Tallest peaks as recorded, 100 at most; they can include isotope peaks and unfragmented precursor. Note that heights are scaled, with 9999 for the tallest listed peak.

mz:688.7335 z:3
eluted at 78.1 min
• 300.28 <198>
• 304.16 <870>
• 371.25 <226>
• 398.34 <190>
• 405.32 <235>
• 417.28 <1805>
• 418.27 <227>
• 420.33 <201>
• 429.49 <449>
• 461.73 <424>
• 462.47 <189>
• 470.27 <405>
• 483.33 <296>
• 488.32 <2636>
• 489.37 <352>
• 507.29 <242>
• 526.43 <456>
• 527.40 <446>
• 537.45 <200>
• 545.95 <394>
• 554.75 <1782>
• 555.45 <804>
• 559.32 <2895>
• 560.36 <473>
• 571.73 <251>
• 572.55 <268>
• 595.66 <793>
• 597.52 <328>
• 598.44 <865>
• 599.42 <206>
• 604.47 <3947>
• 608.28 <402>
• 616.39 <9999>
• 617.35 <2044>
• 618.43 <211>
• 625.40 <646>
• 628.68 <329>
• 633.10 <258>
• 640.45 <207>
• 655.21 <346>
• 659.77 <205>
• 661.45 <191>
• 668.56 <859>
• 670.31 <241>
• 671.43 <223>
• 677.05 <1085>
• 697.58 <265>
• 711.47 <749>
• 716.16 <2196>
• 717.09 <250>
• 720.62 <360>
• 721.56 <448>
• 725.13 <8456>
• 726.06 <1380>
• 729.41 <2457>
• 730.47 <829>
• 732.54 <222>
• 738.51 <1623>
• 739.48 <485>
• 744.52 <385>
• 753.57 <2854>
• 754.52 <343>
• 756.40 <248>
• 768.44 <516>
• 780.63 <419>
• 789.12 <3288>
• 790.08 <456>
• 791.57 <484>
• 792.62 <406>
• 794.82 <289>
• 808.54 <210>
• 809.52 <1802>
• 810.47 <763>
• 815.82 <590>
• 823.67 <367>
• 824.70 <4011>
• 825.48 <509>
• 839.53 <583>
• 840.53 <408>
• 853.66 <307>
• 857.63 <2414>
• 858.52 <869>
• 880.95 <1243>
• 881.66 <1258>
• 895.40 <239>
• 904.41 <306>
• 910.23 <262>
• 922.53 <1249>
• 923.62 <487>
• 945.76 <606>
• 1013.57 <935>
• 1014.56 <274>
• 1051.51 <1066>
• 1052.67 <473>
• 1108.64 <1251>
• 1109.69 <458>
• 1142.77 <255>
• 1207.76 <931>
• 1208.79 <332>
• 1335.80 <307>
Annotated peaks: nothing assigned
ID: unassigned

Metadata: Protease used: trypsin. Run on LTQ Orbitrap Velos, fragmented with CID. Fragment masses are of low resolution, good to about 0.5 m/z.